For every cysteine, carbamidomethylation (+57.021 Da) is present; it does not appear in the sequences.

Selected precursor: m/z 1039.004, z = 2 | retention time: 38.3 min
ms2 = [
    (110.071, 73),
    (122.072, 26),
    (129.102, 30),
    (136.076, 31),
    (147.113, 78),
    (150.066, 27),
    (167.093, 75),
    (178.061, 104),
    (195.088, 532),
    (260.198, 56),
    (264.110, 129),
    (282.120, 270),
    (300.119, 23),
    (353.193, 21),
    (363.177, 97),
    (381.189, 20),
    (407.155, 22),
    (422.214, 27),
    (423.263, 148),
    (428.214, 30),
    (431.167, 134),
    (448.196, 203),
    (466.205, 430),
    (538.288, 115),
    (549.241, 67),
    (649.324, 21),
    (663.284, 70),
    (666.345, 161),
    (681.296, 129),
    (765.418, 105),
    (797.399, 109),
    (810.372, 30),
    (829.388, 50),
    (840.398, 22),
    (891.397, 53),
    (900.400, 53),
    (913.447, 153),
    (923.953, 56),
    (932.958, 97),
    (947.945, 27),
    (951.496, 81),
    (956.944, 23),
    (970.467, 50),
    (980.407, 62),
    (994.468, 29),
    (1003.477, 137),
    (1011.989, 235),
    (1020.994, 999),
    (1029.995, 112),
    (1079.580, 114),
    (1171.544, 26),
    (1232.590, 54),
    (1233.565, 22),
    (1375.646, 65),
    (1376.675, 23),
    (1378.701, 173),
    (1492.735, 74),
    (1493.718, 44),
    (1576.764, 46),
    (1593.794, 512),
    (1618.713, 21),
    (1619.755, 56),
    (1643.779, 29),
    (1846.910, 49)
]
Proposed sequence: HSVCTNPSDKWVQDYIK (prob. 90%)
Monoisotopic mass: 2075.9735 Da | Bond coverage: 12 of 16 | From protein: C-C motif chemokine 14 (CCL14, Q16627) | Protein positions: 72-88 | Species: Homo sapiens
Labelled peaks:
* 110.071 = immonium H
* 129.102 = y1-H2O
* 136.076 = immonium Y
* 147.113 = y1
* 260.198 = y2
* 300.119 = internal PSD
* 407.155 = internal QDY
* 423.263 = y3
* 428.214 = internal PSDK
* 538.288 = y4
* 649.324 = y5-NH3
* 666.345 = y5
* 765.418 = y6
* 797.399 = y13^2+
* 900.400 = b15-H2O^2+
* 951.496 = y7
* 956.944 = b16-H2O^2+
* 970.467 = y16^2+
* 1029.995 = p-H2O^2+
* 1079.580 = y8
* 1378.701 = y11
* 1492.735 = y12
* 1576.764 = y13-NH3
* 1593.794 = y13

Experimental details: In terms of species, the sample is from Homo sapiens. These are HCD spectra.